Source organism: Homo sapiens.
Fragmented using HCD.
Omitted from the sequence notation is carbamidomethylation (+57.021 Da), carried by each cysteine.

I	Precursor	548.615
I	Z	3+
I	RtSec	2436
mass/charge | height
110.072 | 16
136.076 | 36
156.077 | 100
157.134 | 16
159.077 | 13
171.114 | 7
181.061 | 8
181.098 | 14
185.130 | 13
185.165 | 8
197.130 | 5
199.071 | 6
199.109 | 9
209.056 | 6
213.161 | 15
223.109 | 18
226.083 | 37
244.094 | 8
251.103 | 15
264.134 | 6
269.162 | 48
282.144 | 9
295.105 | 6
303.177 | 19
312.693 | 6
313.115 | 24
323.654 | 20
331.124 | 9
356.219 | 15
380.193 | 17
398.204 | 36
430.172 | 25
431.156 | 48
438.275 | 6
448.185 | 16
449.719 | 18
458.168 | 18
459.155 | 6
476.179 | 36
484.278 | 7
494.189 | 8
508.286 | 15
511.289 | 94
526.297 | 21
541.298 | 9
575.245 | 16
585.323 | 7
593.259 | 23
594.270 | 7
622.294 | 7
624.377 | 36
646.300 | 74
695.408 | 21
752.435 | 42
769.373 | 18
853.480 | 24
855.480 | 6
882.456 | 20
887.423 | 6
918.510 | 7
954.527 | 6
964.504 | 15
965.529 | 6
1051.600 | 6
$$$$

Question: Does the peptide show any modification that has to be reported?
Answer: None to report.

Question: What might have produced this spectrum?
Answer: ENSYVPTTGAIIEIH (0.99)

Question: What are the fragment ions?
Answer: 110.072 H immonium, 136.076 Y immonium, 156.077 y1, 157.134 int(AI-CO), 159.077 int(TG), 171.114 int(PT-CO), 181.098 int(PT-H2O), 185.130 int(AI), 197.130 int(VP), 199.109 int(PT), 223.109 int(SY-CO), 226.083 b2-H2O, 244.094 b2, 251.103 int(SY), 269.162 y2, 312.693 y5^2, 313.115 b3-H2O, 331.124 b3, 356.219 int(IIE), 380.193 y3-H2O, 398.204 y3, 476.179 b4-H2O, 494.189 b4, 511.289 y4, 526.297 y10^2, 541.298 int(PTTGAI), 575.245 b5-H2O, 593.259 b5, 624.377 y5, 695.408 y6, 752.435 y7, 853.480 y8, 954.527 y9

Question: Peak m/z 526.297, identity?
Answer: At m/z 526.297: y10^2, corresponding to the last 10 residues (PTTGAIIEIH), charge 2+.

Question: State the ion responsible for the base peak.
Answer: m/z 156.077 is due to y1, that is, the last residue (H), charge 1+.

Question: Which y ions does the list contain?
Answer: y1, y2, y3, y4, y5, y6, y7, y8, y9 and y10.